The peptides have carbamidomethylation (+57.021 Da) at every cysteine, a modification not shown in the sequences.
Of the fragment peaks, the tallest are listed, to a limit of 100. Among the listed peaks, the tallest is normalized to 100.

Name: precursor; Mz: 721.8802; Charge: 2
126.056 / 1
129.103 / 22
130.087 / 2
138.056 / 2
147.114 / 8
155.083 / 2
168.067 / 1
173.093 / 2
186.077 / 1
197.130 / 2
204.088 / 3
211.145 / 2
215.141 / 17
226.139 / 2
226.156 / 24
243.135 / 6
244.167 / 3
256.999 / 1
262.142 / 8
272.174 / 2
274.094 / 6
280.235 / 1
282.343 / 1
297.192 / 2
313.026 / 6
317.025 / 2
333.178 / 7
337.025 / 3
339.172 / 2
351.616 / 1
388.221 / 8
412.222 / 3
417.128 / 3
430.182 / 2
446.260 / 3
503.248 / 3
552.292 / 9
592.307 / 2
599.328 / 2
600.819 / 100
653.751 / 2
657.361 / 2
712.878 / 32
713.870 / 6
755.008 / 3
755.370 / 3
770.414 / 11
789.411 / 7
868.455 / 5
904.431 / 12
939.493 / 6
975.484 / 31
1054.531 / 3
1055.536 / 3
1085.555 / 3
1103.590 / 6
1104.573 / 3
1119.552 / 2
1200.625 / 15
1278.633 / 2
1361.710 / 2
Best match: ELPKADTNQLADK
Reliability: 99%
PTMs: none; Chemical formula: C61H103N17O23; Calculated mass: 1441.7413 Da; Precursor mass error: +3.2 ppm; Bond coverage: 10 of 12; Observed mass: 1441.746 Da; Residues whose order the peaks leave open: T7-Q9
Explained peaks: y1-18 at 129.103, y1-17 at 130.087, y1 at 147.114, int(LP) at 211.145, a2 at 215.141, int(PK) at 226.156, b2 at 243.135, y2 at 262.142, int(PKA) at 297.192, y3 at 333.178, int(PKAD) at 412.222, y4 at 446.260, y10(2+) at 552.292, y11-17(2+) at 592.307, y11(2+) at 600.819, y12(2+) at 657.361, precursor-18(2+) at 712.878, y7 at 789.411, y8 at 904.431, y9 at 975.484, y10-18 at 1085.555, y10 at 1103.590, y11 at 1200.625, b12-18 at 1278.633

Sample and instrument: Source organism: Homo sapiens. The protease used was trypsin. Fragmented by HCD.